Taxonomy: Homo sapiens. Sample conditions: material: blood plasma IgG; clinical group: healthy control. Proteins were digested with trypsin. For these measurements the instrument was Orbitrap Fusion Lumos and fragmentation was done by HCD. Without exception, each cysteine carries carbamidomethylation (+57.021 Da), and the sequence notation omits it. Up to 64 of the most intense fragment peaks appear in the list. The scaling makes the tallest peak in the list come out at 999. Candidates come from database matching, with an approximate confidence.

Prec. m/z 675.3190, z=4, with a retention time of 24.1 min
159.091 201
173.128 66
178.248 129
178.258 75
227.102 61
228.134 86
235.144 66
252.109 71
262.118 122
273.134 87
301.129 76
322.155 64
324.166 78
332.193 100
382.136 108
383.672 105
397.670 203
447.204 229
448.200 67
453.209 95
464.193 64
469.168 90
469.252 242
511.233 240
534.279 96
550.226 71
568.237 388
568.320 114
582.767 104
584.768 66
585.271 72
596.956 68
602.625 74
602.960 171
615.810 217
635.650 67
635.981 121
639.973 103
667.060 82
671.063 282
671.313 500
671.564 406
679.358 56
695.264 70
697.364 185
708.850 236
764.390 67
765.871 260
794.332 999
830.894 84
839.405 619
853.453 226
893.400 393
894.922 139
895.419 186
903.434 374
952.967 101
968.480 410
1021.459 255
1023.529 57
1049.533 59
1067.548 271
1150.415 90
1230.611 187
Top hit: VSHEDPEVQFNWYVDGVEVHNAK, 99%
Mods: none; Formula: C121H172N32O39; Calculated mass: 2697.2459 Da; Mass error: +0.4 ppm; Explained intensity: 88%; Bonds covered: 16 of 22; Source protein: Immunoglobulin heavy constant gamma 2 (IGHG2, P01859); Location: 145-167; Species: Homo sapiens; Observed mass: 2697.247 Da; Specificity: one end was not made by the enzyme; Order taken from the database: V1-H3, P6-E7, G16-V17, N21-K23
Peak assignments:
159.09: imm. W
227.10: PE internal
228.13: VQ internal
252.11: HN internal
262.12: FN internal
273.13: NW-CO internal
301.13: NW internal
324.17: b3
332.19: y3
382.14: HED internal
397.67: b7++
447.20: b8++
448.20: FNW internal
453.21: b4
464.19: NWY internal
469.17: SHED internal
469.25: y4
511.23: b9++
534.28: y10++
550.23: b5-H2O
568.24: b5
568.32: y5
584.77: b10++
585.27: b10++ 13C
602.63: y15+++
615.81: y11++
635.65: y16+++
635.98: y16+++ 13C
671.06: p-NH3++++
671.31: p-NH3++++ 13C
671.56: p-NH3++++ 13C2
679.36: y6-H2O
697.36: y6
708.85: y12++
765.87: y13++
794.33: b7
830.89: y14-NH3++
839.41: y14++
853.45: y8
893.40: b8
894.92: y15-NH3++
895.42: y15-NH3++ 13C
903.43: y15++
952.97: y16++
968.48: y9
1021.46: b9
1049.53: y10-H2O
1067.55: y10
1230.61: y11